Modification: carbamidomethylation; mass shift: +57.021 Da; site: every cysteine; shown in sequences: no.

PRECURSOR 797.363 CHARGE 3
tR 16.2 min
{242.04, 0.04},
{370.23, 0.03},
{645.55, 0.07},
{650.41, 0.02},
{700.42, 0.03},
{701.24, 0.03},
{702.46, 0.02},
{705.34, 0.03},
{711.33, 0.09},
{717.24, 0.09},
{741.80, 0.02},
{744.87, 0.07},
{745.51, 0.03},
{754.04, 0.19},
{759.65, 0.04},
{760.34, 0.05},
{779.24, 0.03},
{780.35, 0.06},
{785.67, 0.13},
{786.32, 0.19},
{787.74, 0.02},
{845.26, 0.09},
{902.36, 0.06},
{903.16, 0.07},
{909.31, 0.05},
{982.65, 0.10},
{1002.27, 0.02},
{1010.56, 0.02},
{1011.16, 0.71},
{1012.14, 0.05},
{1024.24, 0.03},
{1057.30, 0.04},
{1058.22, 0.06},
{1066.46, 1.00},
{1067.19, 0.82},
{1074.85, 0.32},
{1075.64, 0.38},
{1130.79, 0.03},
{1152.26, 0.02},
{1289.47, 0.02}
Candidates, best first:
- IQQGCDVTAQHQDSTATMEAAK: good
Mods: only the fixed ones
Elemental formula: C95H156N30O38S2
Monoisotopic mass: 2389.0638 Da
Matched intensity: 62%
Backbone bonds with an ion: 11 of 21
From protein: BMP family ABC transporter substrate-binding protein (ACWI_25320, A0A1F2PES9)
Protein positions: 213-234
Species: Acetobacterium wieringae
Neutral mass: 2389.067 Da
Peptide ends: one end was not made by the enzyme
Labelled peaks: b2 242.04, b3 370.23, y12++ 645.55, y6 650.41, y13-H2O++ 700.42, y20-H2O+++ or y20-NH3+++ 711.33, y20+++ 717.24, y14++ 744.87, y21-NH3+++ or y21-H2O+++ 754.04, y21+++ 759.65, y15-H2O++ 786.32, y16++ 845.26, y9 909.31, y18++ 982.65, y19++ 1011.16, y10 1024.24, y20-NH3++ or y20-H2O++ 1066.46, y20++ 1074.85, y11 1152.26, y12 1289.47

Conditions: Species in the dataset: Acetobacterium wieringae and Anaerotignum neopropionicum DSM 3847. Conditions of this sample: strain: Acetobacterium wieringae strain JM + Anaerotignum neopropionicum DSM 3847; material: cell pellet; treatment: carbon monoxide with 20 mM acetate; medium: basal medium with 1 mM formate, 0.1 g/L yeast extract, 20 mM acetate, CO/N2/CO2 (50:30:20) headspace; time: day 15; extract: SDS lysate, in-gel trypsin digest; fraction: gel slice 3. The digestion used trypsin. These are CID spectra acquired on LTQ Orbitrap. Fragment m/z values are accurate only to about 0.5.